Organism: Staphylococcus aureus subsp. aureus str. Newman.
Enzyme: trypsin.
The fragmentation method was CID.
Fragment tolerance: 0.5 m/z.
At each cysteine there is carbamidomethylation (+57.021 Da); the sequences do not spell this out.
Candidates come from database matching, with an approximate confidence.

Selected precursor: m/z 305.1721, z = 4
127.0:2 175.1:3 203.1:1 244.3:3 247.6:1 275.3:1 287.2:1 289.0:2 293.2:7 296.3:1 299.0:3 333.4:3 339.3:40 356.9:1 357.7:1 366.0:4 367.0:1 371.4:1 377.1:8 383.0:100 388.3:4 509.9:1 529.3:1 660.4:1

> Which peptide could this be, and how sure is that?
AMRENEVIKK
Confidence: 99%

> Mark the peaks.
a2 at 175.1, y8+++ at 339.3, y9-H2O+++ at 377.1, y9+++ at 383.0, y3 at 388.3

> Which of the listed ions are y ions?
y3, y8 and y9.

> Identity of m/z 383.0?
Ion: y9+++. m/z: 383.0. Corresponds to the last 9 residues (MRENEVIKK), charge 3+.

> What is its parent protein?
Glutamine synthetase (glnA, P0A040), residues 400 to 409; number of other genes with the same peptide: 3.

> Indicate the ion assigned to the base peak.
m/z 383.0 is identified as y9+++, representing the last 9 residues (MRENEVIKK), charge 3+.